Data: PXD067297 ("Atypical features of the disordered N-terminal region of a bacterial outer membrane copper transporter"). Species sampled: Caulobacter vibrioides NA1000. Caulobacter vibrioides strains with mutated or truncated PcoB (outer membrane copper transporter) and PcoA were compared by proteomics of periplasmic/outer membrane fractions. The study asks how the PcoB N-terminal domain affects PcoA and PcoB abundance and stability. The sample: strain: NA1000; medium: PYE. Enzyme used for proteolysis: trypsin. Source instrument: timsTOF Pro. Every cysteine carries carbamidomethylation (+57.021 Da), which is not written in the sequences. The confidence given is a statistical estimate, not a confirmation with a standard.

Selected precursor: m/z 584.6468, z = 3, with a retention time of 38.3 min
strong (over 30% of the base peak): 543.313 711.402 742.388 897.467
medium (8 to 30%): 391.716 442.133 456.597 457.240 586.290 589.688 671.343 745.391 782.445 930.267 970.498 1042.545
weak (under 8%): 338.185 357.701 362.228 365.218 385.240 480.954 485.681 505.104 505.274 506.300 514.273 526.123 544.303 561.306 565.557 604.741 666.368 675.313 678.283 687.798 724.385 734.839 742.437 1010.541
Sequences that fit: {"GHYSLLAIDAPAPAVKE": "90%"}
Formula: C80H126N20O24; Bond coverage: 5 of 16; Observed mass: 1750.919 Da
Assignments:
543.313 y5
711.402 y7
742.388 b7
782.445 y8
897.467 y9
970.498 b9